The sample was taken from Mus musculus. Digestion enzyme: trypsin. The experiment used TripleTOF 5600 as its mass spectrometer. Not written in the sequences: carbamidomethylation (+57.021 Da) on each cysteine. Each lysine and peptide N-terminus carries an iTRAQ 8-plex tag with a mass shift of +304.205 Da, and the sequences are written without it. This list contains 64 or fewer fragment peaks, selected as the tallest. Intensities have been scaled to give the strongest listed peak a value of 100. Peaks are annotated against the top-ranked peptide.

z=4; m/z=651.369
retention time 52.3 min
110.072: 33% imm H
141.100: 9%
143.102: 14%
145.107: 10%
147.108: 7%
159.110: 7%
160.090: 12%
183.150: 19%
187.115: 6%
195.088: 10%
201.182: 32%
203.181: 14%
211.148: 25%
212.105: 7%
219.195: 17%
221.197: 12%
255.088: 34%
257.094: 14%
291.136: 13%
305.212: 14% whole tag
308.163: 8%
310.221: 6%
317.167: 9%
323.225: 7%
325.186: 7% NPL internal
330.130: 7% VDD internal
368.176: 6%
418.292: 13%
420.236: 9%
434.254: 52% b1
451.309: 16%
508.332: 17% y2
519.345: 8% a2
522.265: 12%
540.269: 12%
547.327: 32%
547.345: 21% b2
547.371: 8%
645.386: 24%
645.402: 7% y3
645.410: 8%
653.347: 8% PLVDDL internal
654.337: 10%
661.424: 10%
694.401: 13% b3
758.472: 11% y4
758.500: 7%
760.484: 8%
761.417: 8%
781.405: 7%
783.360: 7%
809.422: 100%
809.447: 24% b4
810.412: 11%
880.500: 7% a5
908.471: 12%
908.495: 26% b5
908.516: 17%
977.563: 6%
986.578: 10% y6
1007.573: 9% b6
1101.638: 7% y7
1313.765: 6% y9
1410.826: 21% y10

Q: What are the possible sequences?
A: ELFDVVANPLVDDLIHGK
Reliability: 0.99
Other possibilities: none in contention